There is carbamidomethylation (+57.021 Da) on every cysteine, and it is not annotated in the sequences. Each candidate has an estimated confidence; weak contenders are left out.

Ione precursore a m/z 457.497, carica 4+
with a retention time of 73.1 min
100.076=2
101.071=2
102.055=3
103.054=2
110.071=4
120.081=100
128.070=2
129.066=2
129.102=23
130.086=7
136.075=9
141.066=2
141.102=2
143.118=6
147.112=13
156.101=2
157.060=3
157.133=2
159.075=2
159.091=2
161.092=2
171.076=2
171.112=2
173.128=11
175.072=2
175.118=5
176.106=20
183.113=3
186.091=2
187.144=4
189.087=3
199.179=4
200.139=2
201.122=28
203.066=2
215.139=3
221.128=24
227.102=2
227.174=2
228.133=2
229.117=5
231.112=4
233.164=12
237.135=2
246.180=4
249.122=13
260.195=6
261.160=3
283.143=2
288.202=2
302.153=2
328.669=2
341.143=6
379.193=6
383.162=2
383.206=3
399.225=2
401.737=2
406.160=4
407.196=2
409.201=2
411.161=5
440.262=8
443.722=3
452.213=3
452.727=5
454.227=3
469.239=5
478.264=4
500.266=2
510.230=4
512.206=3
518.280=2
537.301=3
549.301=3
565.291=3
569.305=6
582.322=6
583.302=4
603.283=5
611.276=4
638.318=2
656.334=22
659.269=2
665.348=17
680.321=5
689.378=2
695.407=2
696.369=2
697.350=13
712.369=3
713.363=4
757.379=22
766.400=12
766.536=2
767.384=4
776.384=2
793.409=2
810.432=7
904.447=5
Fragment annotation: y1 = 147.112 | y2 = 246.180 | y4 = 440.262 | y5 = 569.305 | y6 = 656.334 | y6++ = 328.669 | y7 = 757.379 | y7++ = 379.193 | y8 = 904.447 | y8++ = 452.727 | y8+++ = 302.153 | b2 = 229.117 | b5 = 583.302 | b6 = 697.350 | b7 = 810.432 | y1-H2O = 129.102 | y1-NH3 = 130.086 | y6-H2O = 638.318 | y8-H2O++ = 443.722 | y9-H2O++ = 500.266 | b5-H2O = 565.291 | b6-NH3 = 680.321 | b7-NH3 = 793.409 | a2 = 201.122 | internal TS-CO = 161.092 | internal TS-H2O = 171.076 | internal TS = 189.087 | internal IL-CO = 199.179 | internal NI-CO = 200.139 | internal FT-CO = 221.128 | internal PE = 227.102 | internal IL = 227.174 | internal NI = 228.133 | internal FT-H2O = 231.112 | internal LF-CO = 233.164 | internal HV = 237.135 | internal FT = 249.122 | internal LF = 261.160 | internal PEN = 341.143 | internal SEGH = 411.161 | internal PENI = 454.227 | internal KPEN = 469.239 | E immonium = 102.055 | H immonium = 110.071 | F immonium = 120.081
Suggested sequence: DIKPENILFTSEGHVK, 0.99
Modifications: none; Molecular formula: C82H131N21O26; Bond coverage: 11 of 15; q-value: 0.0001; Protein: non-specific serine/threonine protein kinase (AXG93_4773s1260, A0A176WKJ5)

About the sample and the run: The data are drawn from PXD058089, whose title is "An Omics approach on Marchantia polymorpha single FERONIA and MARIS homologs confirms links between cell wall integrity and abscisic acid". Sample organism: Marchantia polymorpha. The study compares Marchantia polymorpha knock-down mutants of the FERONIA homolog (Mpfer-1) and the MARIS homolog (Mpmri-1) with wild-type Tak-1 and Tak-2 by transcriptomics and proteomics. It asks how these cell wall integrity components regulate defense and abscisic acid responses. The sample: run type: fraction series; material: thallus with rhizoids; pooled conditions: Tak-1, Tak-2, Mpfer-1, Mpmri-1; extract: strong cation exchange fractionation; fraction: SCX fraction 8. Cleaved with trypsin. The instrument was Q Exactive Plus, and the fragmentation method was HCD.